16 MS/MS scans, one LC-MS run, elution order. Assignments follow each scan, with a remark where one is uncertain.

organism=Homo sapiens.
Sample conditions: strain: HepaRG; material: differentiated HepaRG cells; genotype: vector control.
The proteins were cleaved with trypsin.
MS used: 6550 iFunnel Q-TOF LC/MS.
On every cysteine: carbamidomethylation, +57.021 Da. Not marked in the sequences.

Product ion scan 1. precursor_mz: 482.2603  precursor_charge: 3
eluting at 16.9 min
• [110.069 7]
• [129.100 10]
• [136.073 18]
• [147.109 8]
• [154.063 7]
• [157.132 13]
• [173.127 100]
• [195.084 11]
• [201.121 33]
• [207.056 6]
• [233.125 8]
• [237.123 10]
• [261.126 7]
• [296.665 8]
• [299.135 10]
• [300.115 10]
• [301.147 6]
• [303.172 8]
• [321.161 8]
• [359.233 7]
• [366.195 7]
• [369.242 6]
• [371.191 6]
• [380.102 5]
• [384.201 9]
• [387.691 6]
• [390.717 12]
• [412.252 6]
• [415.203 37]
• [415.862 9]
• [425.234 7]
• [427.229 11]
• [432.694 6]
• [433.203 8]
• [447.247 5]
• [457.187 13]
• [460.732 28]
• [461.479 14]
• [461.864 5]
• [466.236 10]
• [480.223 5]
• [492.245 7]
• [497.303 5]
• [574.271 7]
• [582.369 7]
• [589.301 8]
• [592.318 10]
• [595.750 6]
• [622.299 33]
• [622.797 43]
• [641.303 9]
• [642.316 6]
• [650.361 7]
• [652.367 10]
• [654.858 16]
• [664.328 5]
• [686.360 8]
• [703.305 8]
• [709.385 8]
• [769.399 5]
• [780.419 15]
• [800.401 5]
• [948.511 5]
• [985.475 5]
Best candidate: HGLNGILVSNHGAR
Confidence: 60%
Fragment annotation: 110.069 [imm H], 195.084 [b2], 296.665 [b6++], 303.172 [y3], 321.161 [y6++], 427.229 [y8++], 592.318 [b6], 641.303 [y6], 948.511 [y9-H2O]

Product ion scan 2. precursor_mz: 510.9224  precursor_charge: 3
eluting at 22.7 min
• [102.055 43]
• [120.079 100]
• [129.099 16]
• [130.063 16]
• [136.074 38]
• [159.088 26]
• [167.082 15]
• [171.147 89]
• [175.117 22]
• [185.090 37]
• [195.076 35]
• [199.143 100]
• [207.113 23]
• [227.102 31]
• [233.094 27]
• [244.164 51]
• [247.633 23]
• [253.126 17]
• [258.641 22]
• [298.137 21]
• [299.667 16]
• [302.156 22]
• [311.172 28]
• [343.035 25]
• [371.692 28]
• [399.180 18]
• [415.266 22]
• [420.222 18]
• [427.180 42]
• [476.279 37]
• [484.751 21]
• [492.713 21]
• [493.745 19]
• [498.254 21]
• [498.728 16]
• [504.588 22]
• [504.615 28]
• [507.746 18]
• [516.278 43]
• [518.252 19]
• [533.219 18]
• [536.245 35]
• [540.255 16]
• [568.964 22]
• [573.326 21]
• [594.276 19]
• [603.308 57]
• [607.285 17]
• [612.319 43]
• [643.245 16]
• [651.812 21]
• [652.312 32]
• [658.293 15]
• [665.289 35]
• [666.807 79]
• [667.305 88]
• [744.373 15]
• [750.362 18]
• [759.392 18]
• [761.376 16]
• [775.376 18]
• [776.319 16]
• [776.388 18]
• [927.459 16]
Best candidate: VVPEAELQEETMR
Confidence: 90%
Matched intensity: 31%; Species: Homo sapiens
Fragment annotation: 102.055 [imm E], 171.147 [a2], 175.117 [y1], 199.143 [b2], 298.137 [int PEA], 427.180 [int PEAE], 536.245 [y4], 658.293 [y11-NH3++], 665.289 [y5], 666.807 [y11++], 667.305 [y11++ iso1], 776.319 [y6-NH3]

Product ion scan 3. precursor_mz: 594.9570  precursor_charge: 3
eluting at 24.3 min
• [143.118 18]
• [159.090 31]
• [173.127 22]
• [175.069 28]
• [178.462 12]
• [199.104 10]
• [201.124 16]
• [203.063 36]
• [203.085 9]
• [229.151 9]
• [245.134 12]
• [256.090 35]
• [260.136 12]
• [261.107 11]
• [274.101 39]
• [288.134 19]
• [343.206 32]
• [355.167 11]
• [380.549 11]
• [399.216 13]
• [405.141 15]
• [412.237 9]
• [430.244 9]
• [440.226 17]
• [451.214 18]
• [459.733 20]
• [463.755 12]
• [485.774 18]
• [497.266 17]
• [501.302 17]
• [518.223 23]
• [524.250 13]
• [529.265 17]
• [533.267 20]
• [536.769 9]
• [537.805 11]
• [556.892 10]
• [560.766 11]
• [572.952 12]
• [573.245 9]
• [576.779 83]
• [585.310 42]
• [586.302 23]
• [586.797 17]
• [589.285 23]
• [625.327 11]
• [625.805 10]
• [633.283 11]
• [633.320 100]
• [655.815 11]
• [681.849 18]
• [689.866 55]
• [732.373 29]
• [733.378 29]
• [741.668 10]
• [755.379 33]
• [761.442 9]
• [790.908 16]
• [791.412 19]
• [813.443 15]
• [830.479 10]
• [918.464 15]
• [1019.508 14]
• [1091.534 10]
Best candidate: DSAMLLSGCSHLLHNK
Confidence: 90%
Matched intensity: 46%; Species: Homo sapiens
Fragment annotation: 173.127 [int LS-CO], 175.069 [a2], 201.124 [int LS], 203.063 [b2], 203.085 [int AM], 256.090 [b3-H2O], 274.101 [b3], 405.141 [b4], 518.223 [b5], 524.250 [y9-H2O++], 533.267 [y9++], 576.779 [y10++], 589.285 [p-NH3+++], 633.320 [y11++], 689.866 [y12++], 755.379 [y13++], 761.442 [y6], 790.908 [y14++], 791.412 [y14++ iso1]

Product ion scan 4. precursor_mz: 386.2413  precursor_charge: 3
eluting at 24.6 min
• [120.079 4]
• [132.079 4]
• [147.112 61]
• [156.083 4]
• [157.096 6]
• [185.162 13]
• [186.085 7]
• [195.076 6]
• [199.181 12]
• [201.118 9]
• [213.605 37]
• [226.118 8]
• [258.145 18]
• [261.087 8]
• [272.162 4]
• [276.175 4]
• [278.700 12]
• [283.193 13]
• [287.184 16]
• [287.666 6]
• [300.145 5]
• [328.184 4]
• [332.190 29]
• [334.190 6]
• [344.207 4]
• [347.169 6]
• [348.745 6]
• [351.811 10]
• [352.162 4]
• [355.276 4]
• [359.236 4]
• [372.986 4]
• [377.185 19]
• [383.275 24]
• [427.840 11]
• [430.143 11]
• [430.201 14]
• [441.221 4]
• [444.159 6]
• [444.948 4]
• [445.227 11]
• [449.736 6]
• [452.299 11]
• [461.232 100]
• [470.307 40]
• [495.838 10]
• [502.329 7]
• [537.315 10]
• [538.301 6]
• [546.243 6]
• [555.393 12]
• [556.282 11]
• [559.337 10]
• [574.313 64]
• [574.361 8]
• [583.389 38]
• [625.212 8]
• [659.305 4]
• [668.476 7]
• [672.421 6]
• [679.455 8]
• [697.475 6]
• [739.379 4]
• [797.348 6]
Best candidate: RILSLLEGQK
Confidence: 99%
Matched intensity: 54%; Species: Homo sapiens
Fragment annotation: 147.112 [y1], 186.085 [int GQ], 258.145 [y2-NH3], 283.193 [b5-H2O++], 287.666 [y5++], 332.190 [y3], 344.207 [y6++], 348.745 [b6++], 355.276 [a3], 383.275 [b3], 452.299 [b4-H2O], 461.232 [y4], 470.307 [b4], 555.393 [a5], 574.313 [y5], 583.389 [b5], 679.455 [b6-NH3]

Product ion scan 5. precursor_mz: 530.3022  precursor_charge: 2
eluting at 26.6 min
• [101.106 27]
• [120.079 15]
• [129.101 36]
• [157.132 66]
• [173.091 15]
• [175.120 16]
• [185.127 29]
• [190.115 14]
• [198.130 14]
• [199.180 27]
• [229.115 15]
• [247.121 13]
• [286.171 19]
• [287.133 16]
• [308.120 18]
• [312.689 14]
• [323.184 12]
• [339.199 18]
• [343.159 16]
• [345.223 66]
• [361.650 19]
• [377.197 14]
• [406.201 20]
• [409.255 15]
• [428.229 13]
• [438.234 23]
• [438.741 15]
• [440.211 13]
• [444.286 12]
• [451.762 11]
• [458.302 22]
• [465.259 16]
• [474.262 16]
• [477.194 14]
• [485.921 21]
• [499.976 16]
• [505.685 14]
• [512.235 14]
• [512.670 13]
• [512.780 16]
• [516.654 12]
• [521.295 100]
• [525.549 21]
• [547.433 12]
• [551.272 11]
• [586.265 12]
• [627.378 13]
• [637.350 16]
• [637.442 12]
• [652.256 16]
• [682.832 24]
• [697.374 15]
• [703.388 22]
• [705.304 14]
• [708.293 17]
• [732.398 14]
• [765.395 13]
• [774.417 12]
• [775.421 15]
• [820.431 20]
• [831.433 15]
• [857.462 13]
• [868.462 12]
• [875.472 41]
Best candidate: IATANMLGIR
Confidence: 99%
Matched intensity: 39%; Species: Homo sapiens
Fragment annotation: 157.132 [a2], 175.120 [y1], 185.127 [b2], 286.171 [b3], 287.133 [int TAN], 339.199 [b4-H2O], 345.223 [y3], 438.234 [y8++], 458.302 [y4], 521.295 [p-H2O++], 697.374 [b7-H2O], 703.388 [y6], 774.417 [y7], 857.462 [y8-H2O], 868.462 [b9-NH3], 875.472 [y8]

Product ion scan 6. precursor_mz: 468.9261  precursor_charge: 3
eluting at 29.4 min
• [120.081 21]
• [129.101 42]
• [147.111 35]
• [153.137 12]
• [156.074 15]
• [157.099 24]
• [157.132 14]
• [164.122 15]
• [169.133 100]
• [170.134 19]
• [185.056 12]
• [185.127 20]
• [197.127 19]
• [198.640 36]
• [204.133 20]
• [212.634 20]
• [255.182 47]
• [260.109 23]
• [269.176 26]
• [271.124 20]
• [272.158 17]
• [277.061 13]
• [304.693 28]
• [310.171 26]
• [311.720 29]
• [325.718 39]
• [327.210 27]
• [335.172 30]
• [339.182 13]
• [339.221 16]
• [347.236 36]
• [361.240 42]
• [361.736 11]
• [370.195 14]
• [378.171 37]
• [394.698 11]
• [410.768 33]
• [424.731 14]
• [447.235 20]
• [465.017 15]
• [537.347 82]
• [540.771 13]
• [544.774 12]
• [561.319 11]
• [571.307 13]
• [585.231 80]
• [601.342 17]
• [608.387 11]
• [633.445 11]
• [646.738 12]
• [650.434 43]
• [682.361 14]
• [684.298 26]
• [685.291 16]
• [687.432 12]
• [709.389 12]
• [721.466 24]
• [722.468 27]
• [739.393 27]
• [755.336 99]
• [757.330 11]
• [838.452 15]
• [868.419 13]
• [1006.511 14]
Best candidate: GRLPLLAVCDYK
Confidence: 99%
Matched intensity: 45%; Species: Homo sapiens
Fragment annotation: 129.101 [y1-H2O], 147.111 [y1], 157.132 [int LA-CO], 185.127 [int LA], 212.634 [b4++], 269.176 [b5++], 310.171 [y2], 325.718 [b6++], 327.210 [b3], 361.240 [b7++], 378.171 [y6++], 410.768 [b8++], 537.347 [b5], 585.231 [y4], 650.434 [b6], 684.298 [y5], 721.466 [b7], 755.336 [y6], 868.419 [y7]

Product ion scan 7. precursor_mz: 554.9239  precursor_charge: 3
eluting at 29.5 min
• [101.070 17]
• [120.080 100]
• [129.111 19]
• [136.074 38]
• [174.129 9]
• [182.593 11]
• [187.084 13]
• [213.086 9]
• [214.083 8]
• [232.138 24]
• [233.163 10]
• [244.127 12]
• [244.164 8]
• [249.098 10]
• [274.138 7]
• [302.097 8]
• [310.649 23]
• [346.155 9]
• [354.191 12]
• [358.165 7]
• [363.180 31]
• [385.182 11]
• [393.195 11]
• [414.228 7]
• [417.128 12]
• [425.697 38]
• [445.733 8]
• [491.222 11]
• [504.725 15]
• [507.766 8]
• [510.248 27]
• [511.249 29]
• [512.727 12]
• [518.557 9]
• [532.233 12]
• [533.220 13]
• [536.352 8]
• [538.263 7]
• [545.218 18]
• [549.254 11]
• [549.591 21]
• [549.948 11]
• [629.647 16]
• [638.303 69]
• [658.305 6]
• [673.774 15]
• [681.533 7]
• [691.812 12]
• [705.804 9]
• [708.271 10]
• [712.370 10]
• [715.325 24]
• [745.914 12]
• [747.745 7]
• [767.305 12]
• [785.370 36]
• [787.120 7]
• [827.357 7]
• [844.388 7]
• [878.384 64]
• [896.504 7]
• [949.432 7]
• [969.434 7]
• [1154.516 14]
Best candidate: GIKDEDGYFQFMGR
Confidence: 99%
Matched intensity: 54%
Fragment annotation: 101.070 [imm Q], 120.080 [imm F], 129.111 [imm R], 136.074 [imm Y], 232.138 [y2], 244.127 [int KD], 302.097 [int EDG], 346.155 [y3-NH3], 358.165 [b7++], 363.180 [y3], 393.195 [y6++], 414.228 [b4], 504.725 [b9-NH3++], 510.248 [y4], 549.254 [p-NH3+++], 549.591 [p-NH3+++ iso1], 638.303 [y5], 658.305 [b6], 673.774 [y11-H2O++], 715.325 [b7], 785.370 [y6], 878.384 [b8]

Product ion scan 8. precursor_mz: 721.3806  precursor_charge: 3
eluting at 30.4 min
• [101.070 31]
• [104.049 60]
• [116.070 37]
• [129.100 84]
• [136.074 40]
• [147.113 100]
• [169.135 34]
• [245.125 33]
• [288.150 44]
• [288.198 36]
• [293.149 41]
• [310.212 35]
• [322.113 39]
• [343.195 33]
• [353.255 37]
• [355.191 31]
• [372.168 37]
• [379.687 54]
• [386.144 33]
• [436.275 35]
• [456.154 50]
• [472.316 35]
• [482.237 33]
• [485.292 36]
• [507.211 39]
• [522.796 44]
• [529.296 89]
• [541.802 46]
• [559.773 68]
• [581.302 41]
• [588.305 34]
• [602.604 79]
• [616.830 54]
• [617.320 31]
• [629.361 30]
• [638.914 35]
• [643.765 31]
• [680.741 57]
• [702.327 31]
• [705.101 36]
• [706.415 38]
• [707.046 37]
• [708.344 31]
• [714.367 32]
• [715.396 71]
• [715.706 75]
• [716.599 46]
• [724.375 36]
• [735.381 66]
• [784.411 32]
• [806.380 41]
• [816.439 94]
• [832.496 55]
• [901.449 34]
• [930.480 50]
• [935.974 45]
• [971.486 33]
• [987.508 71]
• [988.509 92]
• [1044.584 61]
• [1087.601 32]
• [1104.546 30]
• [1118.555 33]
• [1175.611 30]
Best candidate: FKYPQAPVIMGNTSVGPEVK
Confidence: 90%
Matched intensity: 40%; Species: Homo sapiens
Fragment annotation: 101.070 [imm Q], 129.100 [y1-H2O], 136.074 [imm Y], 147.113 [y1], 310.212 [int PVI], 522.796 [b9++], 529.296 [y5], 559.773 [y11++], 616.830 [b11++], 714.367 [y14++], 715.396 [y7], 715.706 [p-NH3+++], 724.375 [b13++], 735.381 [b6], 816.439 [y8], 930.480 [y9], 987.508 [y10], 1044.584 [b9], 1118.555 [y11], 1175.611 [b10]

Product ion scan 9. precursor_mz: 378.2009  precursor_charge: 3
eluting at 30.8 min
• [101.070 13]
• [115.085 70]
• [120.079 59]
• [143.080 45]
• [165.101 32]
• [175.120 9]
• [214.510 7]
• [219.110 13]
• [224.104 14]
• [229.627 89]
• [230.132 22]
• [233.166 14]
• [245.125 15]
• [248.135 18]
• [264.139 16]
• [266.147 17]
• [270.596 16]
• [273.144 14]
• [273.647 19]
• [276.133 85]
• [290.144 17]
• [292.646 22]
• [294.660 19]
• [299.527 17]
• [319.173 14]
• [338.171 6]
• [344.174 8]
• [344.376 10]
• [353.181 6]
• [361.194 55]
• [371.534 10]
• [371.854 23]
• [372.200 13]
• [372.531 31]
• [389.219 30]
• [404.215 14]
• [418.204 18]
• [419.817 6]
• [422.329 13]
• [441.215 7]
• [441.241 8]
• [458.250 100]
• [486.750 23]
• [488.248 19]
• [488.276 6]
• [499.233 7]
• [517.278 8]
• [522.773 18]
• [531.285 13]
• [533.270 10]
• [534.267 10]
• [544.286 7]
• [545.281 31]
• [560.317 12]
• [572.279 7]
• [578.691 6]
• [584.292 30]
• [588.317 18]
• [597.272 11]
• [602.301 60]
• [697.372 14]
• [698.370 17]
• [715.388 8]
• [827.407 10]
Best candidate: AAFQLGSPWR
Confidence: 99%
Matched intensity: 68%; Species: Homo sapiens
Fragment annotation: 101.070 [imm Q], 115.085 [a2], 120.079 [imm F], 143.080 [b2], 175.120 [y1], 219.110 [int AF], 229.627 [y3++], 264.139 [y4-H2O++], 273.144 [y4++], 276.133 [int FQ], 292.646 [y5-H2O++], 344.174 [y2-NH3], 361.194 [y2], 372.200 [p-H2O+++], 372.531 [p-NH3+++], 389.219 [int FQL], 418.204 [b4], 458.250 [y3], 486.750 [y8-H2O++], 522.773 [y9-NH3++], 531.285 [b5], 545.281 [y4], 560.317 [a6], 584.292 [y5-H2O], 588.317 [b6], 602.301 [y5], 697.372 [y6-H2O], 698.370 [y6-NH3], 715.388 [y6]

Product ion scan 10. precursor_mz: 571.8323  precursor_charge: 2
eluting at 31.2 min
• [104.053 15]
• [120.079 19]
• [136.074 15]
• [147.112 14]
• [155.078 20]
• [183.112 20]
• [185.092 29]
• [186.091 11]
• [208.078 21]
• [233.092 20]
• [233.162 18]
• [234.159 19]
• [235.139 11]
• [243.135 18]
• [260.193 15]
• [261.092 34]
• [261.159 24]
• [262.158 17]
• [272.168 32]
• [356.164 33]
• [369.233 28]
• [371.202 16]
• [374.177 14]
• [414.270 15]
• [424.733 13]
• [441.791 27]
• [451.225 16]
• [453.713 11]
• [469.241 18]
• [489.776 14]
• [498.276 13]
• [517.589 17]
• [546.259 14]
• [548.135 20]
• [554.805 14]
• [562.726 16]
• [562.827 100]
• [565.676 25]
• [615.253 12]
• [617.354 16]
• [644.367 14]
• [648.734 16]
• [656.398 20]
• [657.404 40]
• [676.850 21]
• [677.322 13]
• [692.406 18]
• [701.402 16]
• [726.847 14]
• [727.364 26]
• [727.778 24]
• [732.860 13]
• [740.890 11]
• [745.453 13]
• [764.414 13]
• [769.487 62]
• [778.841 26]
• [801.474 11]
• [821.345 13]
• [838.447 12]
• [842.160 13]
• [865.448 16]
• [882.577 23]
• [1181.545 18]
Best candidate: LDIQMKLPGK
Confidence: 60%
Fragment annotation: 104.053 [imm M], 147.112 [y1], 414.270 [y4], 489.776 [b9-H2O++], 562.827 [p-H2O++], 801.474 [y7]

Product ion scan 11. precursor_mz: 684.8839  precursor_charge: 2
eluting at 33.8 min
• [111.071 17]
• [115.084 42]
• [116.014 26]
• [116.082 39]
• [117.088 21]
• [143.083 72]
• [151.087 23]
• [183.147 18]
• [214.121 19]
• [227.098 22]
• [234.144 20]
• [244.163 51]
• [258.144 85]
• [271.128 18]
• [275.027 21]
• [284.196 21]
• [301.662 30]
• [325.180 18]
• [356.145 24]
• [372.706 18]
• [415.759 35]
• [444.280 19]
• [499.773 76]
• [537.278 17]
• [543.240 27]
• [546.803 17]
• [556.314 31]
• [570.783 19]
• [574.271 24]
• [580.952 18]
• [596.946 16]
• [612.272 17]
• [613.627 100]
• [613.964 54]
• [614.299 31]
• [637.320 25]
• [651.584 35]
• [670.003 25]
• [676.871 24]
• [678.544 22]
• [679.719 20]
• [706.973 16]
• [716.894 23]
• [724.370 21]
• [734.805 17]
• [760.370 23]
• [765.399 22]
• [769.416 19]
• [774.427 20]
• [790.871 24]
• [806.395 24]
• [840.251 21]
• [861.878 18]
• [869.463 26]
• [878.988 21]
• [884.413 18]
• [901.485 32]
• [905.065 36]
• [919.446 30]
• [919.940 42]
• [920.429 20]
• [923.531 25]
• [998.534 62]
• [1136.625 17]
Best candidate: SGLLPWLRPDSK
Confidence: 90%
Matched intensity: 17%; Species: Homo sapiens
Fragment annotation: 234.144 [y2], 258.144 [b3], 499.773 [y8++], 556.314 [y9++], 901.485 [y7], 998.534 [y8]

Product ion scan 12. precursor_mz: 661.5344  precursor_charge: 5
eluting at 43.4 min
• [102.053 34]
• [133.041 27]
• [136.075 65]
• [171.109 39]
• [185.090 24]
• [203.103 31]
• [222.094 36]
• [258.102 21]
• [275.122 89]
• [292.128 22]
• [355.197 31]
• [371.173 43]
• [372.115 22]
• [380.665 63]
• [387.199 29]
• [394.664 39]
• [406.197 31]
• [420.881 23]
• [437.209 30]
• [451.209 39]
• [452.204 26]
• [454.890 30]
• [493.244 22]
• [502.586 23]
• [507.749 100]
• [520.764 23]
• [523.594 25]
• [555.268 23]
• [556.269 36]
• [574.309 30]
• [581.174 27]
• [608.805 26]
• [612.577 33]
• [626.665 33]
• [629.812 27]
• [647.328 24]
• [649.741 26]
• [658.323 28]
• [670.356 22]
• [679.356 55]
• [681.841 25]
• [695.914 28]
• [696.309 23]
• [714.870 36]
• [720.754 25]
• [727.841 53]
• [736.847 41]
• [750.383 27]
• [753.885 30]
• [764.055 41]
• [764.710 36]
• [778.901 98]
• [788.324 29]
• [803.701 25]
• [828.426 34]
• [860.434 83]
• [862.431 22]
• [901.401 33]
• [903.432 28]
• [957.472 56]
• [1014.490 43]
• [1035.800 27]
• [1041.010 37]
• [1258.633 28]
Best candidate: HHPANACLIPICSLYGAAVTTVEGIGSTHTR
Confidence: 90%
Matched intensity: 56%; Species: Homo sapiens
Fragment annotation: 102.053 [imm E], 133.041 [imm C(cam)], 136.075 [imm Y], 185.090 [int TT-H2O], 203.103 [int TT], 275.122 [b2], 292.128 [int YGA], 371.173 [int PIC], 394.664 [b7++], 406.197 [y8-NH3++], 451.209 [b8++], 507.749 [b9++], 556.269 [b10++], 629.812 [y12++], 658.323 [y6], 670.356 [y13-H2O++], 679.356 [y13++], 714.870 [y14++], 727.841 [b13-NH3++], 750.383 [y15++], 764.055 [y22+++], 778.901 [y16++], 788.324 [b7], 828.426 [y8], 860.434 [y17++], 901.401 [b8], 957.472 [y9], 1014.490 [b9], 1258.633 [y12]

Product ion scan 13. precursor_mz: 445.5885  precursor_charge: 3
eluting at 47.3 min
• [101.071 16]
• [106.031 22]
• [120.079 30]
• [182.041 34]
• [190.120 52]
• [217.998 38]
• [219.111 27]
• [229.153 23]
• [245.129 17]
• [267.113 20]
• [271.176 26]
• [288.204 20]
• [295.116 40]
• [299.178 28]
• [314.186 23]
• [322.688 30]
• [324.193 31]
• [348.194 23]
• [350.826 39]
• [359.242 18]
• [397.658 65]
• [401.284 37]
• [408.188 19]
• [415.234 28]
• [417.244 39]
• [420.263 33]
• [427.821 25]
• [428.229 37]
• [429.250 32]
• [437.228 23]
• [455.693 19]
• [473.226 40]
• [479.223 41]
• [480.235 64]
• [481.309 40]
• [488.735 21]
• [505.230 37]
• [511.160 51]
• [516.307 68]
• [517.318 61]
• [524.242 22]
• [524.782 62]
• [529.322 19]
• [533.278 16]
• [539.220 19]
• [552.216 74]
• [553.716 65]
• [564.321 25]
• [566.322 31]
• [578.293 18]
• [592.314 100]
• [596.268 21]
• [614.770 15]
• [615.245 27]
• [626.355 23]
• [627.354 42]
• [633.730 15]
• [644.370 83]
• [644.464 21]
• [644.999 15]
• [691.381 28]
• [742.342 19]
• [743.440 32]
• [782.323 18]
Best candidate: YMLAIVQDILR
Confidence: 99%
Matched intensity: 32%; Species: Homo sapiens
Fragment annotation: 101.071 [imm Q], 267.113 [a2], 271.176 [y2-NH3], 288.204 [y2], 295.116 [b2], 322.688 [y5++], 401.284 [y3], 408.188 [b3], 429.250 [int MLAI], 479.223 [b4], 516.307 [y4], 564.321 [a5], 592.314 [b5], 626.355 [y5-H2O], 627.354 [y5-NH3], 644.370 [y5], 691.381 [b6], 743.440 [y6]

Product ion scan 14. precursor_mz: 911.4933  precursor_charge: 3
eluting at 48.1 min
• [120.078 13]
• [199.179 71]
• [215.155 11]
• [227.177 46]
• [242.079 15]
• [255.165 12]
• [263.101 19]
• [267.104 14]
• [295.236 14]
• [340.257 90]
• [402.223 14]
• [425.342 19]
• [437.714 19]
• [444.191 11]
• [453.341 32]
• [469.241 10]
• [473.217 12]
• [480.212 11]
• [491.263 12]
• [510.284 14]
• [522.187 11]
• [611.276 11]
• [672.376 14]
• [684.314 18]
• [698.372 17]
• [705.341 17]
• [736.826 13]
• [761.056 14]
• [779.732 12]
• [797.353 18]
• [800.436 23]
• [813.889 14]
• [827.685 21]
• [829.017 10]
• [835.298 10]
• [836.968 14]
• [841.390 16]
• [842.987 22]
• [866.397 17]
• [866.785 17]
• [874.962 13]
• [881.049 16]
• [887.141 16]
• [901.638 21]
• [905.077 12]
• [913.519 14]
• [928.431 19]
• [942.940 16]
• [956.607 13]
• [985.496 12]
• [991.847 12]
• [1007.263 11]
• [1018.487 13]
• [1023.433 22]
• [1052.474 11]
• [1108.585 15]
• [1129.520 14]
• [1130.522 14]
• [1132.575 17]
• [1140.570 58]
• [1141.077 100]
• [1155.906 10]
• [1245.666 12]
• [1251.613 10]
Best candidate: ILLIPVDGSHWLSM[Oxidation]LGAIQQLQQR
Confidence: 90%
Matched intensity: 38%; Species: Homo sapiens
Fragment annotation: 199.179 [a2], 227.177 [b2], 340.257 [b3], 453.341 [b4], 672.376 [y5], 800.436 [y6], 874.962 [b16++], 913.519 [y7], 1108.585 [y20-CH4SO++], 1140.570 [y20++], 1141.077 [y20++ iso1]

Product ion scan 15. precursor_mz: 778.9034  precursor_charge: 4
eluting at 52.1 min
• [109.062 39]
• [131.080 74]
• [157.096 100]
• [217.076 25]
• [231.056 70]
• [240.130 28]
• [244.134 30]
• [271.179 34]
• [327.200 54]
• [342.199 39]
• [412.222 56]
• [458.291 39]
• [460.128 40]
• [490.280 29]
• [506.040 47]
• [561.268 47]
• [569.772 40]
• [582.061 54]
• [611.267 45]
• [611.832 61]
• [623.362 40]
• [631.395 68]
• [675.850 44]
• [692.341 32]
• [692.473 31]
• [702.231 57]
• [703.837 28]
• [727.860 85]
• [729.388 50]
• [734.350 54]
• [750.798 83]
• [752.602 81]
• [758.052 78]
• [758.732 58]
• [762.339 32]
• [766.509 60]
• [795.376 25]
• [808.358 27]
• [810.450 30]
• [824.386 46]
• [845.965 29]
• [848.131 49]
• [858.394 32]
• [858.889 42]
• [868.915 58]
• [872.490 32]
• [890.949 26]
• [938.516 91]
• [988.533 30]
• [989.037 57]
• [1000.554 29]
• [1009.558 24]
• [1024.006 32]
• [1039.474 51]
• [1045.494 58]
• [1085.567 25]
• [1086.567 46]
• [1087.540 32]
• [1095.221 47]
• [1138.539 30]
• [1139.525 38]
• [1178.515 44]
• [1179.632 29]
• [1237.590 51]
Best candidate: DDLTTHAVDAVVNAANEDLLHGGGLALALVK
Confidence: 60%
Fragment annotation: 569.772 [b11++], 631.395 [y13++], 795.376 [b16-H2O++], 810.450 [y16++], 845.965 [y17++], 868.915 [b17++], 872.490 [y18-H2O++], 938.516 [y19++], 1039.474 [b10], 1138.539 [b11], 1237.590 [b12]

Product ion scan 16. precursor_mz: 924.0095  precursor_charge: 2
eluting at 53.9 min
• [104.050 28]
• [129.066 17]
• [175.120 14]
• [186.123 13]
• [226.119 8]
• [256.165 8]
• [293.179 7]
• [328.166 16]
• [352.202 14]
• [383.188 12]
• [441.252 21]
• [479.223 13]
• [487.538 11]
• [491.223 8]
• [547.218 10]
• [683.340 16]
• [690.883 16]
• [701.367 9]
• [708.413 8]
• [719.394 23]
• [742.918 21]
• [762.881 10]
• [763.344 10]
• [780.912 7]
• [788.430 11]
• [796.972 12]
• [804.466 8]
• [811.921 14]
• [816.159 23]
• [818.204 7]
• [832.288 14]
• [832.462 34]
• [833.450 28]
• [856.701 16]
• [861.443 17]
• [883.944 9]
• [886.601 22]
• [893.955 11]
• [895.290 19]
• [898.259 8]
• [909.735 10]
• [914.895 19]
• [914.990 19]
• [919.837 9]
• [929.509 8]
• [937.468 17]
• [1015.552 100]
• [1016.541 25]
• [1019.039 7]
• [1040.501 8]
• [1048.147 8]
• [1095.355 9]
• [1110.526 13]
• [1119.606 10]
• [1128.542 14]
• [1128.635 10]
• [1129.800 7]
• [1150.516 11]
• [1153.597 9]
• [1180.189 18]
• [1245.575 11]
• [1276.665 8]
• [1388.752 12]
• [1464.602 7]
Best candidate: MLTLLM[Oxidation]LPPTFGDLLR
Confidence: 90%
Matched intensity: 25%; Species: Homo sapiens
Fragment annotation: 175.120 [y1], 328.166 [b3-H2O], 441.252 [b4-H2O], 701.367 [b6-H2O], 804.466 [a7], 832.462 [b7], 929.509 [b8], 1015.552 [y9], 1128.635 [y10], 1388.752 [y12]